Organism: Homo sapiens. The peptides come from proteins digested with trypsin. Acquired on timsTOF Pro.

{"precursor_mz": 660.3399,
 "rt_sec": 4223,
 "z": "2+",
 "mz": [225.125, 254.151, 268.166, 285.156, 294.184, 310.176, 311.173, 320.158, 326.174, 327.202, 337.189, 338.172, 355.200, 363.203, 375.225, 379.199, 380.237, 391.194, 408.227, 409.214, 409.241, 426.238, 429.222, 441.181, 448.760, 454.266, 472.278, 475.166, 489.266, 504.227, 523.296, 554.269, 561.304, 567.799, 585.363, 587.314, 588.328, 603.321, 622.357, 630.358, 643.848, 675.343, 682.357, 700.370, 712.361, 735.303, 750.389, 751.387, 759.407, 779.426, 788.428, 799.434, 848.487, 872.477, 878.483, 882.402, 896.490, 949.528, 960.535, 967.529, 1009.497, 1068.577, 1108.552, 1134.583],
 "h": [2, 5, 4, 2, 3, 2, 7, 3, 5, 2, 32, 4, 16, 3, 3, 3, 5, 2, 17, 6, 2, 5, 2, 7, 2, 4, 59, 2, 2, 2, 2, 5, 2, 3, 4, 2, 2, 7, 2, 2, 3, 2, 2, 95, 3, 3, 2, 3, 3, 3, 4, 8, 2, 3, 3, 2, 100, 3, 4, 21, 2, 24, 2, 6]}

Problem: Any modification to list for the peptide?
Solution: Yes. To be listed: propionamide on C3.

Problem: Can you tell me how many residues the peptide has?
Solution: Number of residues: 11.

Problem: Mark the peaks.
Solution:
| m/z | ion |
|---|---|
| 375.225 | y3 |
| 472.278 | y4 |
| 585.363 | y5 |
| 960.535 | y8 |
| 1134.583 | y9 |
| 567.799 | y9++ |
| 603.321 | y10++ |
| 475.166 | b4 |
| 735.303 | b6 |
| 454.266 | y4-H2O |

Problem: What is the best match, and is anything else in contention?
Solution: NAC(+71.04)DLFIPLDK - confident

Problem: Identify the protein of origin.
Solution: Peroxisomal membrane protein 11B (PEX11B, O96011), residues 214 to 224.

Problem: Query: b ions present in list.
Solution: b4 and b6.

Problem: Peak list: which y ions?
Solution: y3, y4, y5, y8, y9 and y10.

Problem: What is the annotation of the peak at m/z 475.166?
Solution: m/z 475.166 represents b4, namely the first 4 residues (NACD), charge 1+.